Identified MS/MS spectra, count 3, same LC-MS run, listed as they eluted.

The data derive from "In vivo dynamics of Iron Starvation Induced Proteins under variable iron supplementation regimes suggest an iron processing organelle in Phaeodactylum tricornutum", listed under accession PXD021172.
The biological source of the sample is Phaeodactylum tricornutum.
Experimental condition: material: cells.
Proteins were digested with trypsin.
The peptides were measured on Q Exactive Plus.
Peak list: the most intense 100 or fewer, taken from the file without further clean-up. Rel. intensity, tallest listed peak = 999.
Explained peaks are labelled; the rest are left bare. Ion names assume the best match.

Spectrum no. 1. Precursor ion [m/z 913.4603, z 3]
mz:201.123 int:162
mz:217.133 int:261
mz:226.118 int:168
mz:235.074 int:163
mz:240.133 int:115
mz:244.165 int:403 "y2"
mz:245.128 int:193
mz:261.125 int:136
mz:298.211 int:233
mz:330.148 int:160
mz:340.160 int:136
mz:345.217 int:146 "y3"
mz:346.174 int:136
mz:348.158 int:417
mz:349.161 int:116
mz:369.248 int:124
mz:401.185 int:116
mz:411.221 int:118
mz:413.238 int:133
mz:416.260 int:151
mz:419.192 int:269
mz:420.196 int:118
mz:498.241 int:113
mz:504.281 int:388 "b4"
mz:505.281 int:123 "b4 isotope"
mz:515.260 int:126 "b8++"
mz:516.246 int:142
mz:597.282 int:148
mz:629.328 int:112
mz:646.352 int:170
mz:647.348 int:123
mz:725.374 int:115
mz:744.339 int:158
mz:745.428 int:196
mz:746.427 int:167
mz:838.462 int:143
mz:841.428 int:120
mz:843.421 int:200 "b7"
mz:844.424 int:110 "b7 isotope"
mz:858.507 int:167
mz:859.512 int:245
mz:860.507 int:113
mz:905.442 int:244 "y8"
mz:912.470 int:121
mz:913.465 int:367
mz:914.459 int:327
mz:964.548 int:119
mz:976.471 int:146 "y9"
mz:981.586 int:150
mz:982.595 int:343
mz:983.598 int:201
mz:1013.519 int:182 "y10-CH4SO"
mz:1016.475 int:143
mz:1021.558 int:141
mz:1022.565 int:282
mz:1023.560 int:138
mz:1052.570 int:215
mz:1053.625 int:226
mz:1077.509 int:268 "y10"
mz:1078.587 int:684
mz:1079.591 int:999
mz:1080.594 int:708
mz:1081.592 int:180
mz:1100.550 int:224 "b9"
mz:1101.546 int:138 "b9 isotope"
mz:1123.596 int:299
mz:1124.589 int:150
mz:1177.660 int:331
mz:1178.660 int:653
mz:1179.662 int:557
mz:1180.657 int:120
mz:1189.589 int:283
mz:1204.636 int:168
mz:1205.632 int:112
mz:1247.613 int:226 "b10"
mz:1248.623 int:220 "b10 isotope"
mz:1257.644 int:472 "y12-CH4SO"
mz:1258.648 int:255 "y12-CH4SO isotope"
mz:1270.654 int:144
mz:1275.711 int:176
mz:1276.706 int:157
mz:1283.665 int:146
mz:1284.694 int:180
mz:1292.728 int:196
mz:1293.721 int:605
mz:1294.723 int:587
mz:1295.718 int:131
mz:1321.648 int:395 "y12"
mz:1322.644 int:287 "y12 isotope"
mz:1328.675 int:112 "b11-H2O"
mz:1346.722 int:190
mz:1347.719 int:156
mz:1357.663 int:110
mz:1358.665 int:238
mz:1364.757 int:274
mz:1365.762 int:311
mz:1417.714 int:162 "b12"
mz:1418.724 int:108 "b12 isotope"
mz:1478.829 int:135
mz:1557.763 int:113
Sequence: KFEVPQNWAFVAPFTAANDM[Oxidation]LTPK (99%)
Calculated monoisotopic mass: 2737.3574 Da | Order taken from the database: K1-V4, P5-N7, V11-A12, P13-F14, A17-L21, P23-K24

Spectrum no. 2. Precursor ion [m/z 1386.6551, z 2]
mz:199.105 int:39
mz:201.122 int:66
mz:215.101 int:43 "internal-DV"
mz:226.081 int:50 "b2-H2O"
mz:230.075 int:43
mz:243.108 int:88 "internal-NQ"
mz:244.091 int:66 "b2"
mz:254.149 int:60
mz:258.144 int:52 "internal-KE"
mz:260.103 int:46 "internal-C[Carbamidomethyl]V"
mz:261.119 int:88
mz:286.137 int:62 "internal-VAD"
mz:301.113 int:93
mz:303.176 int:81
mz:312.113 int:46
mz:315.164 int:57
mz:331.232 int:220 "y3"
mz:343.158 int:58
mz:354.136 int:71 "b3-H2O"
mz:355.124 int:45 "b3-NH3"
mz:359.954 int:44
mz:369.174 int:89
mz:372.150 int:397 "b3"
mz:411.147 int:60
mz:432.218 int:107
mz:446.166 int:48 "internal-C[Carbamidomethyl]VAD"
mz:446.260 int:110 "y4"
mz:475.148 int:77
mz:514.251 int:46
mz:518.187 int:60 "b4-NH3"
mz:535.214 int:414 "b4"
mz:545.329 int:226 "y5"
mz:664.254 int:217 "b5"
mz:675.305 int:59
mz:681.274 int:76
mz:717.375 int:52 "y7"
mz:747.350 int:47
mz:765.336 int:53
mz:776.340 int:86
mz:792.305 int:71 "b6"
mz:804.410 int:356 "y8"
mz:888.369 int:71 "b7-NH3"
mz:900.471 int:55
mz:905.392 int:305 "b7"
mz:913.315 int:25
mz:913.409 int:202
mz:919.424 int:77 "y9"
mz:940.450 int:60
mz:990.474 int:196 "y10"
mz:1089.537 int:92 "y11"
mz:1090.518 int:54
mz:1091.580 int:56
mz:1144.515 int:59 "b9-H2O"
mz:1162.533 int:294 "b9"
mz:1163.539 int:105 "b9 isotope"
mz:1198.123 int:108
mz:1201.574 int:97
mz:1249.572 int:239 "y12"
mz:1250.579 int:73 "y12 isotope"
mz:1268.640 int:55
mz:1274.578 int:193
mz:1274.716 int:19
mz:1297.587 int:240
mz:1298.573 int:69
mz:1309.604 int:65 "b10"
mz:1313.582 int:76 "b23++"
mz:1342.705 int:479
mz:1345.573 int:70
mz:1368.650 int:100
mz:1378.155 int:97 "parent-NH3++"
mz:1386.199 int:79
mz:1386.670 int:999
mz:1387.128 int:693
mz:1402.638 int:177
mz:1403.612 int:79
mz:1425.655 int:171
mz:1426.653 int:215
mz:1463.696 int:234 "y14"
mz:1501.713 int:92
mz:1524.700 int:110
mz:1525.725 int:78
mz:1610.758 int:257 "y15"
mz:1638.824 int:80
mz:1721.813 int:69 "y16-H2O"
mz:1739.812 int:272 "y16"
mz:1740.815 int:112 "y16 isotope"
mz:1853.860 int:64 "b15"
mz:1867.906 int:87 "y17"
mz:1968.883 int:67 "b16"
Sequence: [Acetyl]-SNQYEQLKEFTIC[Carbamidomethyl]VADSGDVDAIK (99%)
Calculated monoisotopic mass: 2771.2960 Da | Order taken from the database: S1-N2, T11-I12, G18-D19, A22-I23

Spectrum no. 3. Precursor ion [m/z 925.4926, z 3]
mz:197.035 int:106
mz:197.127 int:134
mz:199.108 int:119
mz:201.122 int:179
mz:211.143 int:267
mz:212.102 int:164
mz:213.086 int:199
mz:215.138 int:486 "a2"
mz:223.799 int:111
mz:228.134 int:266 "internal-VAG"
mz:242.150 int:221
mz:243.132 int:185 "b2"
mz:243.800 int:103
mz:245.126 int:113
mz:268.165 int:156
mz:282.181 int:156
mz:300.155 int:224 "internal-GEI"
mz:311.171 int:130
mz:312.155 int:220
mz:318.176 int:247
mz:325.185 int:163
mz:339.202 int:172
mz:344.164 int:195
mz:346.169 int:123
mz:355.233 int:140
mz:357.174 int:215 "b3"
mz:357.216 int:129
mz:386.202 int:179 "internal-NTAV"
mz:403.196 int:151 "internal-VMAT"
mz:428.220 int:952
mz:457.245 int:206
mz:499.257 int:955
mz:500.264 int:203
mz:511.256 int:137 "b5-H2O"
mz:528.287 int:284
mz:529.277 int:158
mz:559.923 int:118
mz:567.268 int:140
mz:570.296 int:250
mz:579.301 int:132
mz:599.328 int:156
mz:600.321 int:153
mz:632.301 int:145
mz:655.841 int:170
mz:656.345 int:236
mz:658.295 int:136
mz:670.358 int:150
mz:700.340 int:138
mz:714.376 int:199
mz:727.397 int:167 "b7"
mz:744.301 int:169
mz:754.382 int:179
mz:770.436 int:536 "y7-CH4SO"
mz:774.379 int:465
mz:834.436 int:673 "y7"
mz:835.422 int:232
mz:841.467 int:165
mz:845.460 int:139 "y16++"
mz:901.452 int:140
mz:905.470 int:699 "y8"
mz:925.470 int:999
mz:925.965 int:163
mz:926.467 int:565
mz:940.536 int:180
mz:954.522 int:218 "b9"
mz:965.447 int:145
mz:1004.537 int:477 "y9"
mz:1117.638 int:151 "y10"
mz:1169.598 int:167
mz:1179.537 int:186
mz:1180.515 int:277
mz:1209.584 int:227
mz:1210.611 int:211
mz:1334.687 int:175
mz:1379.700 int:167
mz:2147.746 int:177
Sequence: LENTAVVQVMATALESLVAGEIM[Oxidation]QLK (90%)
Calculated monoisotopic mass: 2773.4606 Da | Order taken from the database: L1-E2, T4-V7, Q8-V9, A11-S16, G20-K26